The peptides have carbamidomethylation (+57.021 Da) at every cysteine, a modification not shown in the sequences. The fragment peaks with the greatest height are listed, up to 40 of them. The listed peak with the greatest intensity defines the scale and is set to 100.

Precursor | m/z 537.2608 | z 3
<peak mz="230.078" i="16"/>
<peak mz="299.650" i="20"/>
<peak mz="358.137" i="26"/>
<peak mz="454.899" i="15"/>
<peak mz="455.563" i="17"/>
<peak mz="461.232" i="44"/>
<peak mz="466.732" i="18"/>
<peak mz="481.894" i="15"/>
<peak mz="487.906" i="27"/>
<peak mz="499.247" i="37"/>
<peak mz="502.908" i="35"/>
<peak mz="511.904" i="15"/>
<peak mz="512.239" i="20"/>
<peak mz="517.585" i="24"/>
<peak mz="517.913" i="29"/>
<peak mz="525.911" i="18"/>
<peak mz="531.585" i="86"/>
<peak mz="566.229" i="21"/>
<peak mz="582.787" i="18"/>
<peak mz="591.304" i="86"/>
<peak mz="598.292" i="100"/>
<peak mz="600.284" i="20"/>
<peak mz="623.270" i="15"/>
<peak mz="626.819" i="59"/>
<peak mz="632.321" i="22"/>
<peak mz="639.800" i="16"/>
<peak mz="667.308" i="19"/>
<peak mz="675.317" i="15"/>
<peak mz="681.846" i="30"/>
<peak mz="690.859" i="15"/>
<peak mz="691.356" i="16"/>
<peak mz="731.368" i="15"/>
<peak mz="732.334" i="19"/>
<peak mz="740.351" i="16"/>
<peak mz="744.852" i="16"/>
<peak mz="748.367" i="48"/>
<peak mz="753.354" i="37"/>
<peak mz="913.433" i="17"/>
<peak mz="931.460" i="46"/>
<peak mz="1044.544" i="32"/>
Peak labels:
y(4) 461.232
y(5) 598.292
y(5)(2+) 299.650
y(8) 931.460
y(9) 1044.544
y(10)(2+) 591.304
y(11)(2+) 626.819
y(12)(2+) 690.859
y(13)(2+) 748.367
y(13)(3+) 499.247
b(2) 230.078
b(3) 358.137
b(5) 566.229
b(11)(2+) 639.800
b(12)(2+) 675.317
b(13)(2+) 732.334
y(10)-NH3(2+) 582.787
y(12)-H2O(2+) 681.846
precursor-NH3(3+) 531.585
y(12)(2+) iso1 691.356
Putative peptide: NDQAHISFVHEANK (0.99)
Modifications: none
Chemical formula: C69H104N22O23
Cleavages seen: 11 of 13
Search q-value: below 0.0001
Measured neutral mass: 1608.761 Da
Residues the ladder does not order: S7-V9

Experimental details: The sample was taken from Flavobacterium sp. F52. Sample conditions: strain: DSM2064 (UW101); material: whole cells; medium: minimal A medium with xyloglucan. Proteins were subjected to digestion with trypsin. Spectra were acquired on Orbitrap Fusion.